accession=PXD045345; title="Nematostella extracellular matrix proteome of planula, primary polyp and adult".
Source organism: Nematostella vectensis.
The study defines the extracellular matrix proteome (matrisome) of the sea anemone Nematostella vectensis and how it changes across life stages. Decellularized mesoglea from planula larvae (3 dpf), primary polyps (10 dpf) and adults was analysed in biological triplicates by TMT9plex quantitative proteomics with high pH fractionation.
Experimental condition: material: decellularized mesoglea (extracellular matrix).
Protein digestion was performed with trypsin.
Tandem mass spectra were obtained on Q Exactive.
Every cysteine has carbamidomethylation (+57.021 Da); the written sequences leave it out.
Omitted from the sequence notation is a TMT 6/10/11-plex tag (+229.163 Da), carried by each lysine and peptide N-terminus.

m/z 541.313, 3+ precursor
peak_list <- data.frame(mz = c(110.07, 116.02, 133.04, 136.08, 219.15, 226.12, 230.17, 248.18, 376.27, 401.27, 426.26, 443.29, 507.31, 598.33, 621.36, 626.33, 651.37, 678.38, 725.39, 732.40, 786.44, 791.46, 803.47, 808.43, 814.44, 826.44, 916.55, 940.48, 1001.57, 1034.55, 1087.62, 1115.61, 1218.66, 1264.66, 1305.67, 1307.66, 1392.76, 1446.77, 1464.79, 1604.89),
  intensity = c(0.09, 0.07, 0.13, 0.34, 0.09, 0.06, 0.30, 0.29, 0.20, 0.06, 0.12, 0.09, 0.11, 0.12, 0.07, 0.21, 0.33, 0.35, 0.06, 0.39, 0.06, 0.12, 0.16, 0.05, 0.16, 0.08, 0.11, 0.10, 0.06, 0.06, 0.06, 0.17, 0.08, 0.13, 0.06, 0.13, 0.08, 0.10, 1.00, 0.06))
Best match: GRPQYLGNMK, very high
Fragment matches: 376.27 y1, 507.31 y2, 621.36 y3, 678.38 y4, 791.46 y5, 443.29 b2, 1001.57 b7, 1115.61 b8, 426.26 b2-NH3, 651.37 b4-NH3, 814.44 b5-NH3, 1087.62 a8, 136.08 immonium Y, 230.17 tag ion